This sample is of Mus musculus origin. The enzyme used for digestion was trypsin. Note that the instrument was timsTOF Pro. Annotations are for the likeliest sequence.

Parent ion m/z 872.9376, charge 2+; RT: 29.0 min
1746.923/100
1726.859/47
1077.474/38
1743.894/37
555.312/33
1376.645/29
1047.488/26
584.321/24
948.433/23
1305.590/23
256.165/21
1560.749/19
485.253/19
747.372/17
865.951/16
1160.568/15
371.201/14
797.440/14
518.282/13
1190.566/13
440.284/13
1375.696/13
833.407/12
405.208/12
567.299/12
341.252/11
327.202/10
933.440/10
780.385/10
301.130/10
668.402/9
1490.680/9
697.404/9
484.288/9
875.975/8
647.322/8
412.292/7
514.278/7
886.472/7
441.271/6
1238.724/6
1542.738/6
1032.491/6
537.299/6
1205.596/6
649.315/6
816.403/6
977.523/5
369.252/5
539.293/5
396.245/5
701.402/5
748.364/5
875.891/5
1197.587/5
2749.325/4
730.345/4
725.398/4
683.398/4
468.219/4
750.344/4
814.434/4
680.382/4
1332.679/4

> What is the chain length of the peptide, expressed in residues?
Residue count: 15.

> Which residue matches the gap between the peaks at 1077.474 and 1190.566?
The separation is 113.092, consistent with leucine or isoleucine (L/I) at residue mass 113.084.

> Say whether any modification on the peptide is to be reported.
None.

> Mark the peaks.
b_3+ 256.165, int. AALA 327.202, b_4+ 369.252, a_5+ 412.292, b_5+ 440.284, y_4+ 518.282, b_6-H2O+ 537.299, b_6+ 555.312, y_5+ 647.322, b_7+ 668.402, b_8+ 797.440, y_14++ 816.403, y_6+ 833.407, y_7+ 948.433, y_8+ 1077.474, y_9+ 1190.566, y_10+ 1305.590, y_11+ 1376.645, y_13-H2O+ 1542.738, y_13+ 1560.749

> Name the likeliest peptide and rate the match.
1. LAALADLEDWEELEK | 99%
Apparently also in the isolation window: AIWNVINWENVTER, 2+, precursor 872.45. Ions: y_3+ 405.208, b_4+ 485.253, b_5+ 584.321, b_6+ 697.404, y_7+ 933.440, y_8+ 1047.488, y_9+ 1160.568